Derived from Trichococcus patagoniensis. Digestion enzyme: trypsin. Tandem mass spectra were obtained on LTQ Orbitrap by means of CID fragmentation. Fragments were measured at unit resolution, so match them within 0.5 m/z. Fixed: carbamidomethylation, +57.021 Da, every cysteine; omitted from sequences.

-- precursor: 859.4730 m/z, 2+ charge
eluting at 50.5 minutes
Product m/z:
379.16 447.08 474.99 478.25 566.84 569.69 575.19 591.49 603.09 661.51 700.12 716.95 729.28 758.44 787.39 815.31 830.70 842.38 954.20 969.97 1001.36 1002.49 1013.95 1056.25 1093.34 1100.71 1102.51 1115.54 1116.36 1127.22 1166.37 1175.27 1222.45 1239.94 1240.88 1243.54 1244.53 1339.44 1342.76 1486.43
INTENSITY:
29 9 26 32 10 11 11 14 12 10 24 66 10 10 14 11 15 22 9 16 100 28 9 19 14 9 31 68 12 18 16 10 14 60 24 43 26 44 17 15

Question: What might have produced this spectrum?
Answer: LFDVQNPELAIVFGR (99%)

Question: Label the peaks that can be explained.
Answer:
y9	1001.36
y10	1115.54
b6	716.95
b12	1339.44
y11	1243.54
y4	478.25
y3	379.16
y9 13C	1002.49
y11 13C	1244.53
b4	474.99
b6-NH3	700.12
b9	1056.25
b10	1127.22
y12	1342.76
b13	1486.43
b11-H2O	1222.45
b5	603.09
y10 13C	1116.36
a5	575.19
y13 2+	729.28
a4	447.08

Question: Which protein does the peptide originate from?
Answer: DEAD-box ATP-dependent RNA helicase CshA (cshA, A0A2T5IF61), residues 233 to 247.

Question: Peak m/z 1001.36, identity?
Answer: The peak at m/z 1001.36 is the ion y9, which here means the last 9 residues (PELAIVFGR), charge 1+.

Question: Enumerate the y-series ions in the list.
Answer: y3, y4, y9, y10, y11, y12 and y13.

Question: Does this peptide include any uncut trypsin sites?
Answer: No missed sites.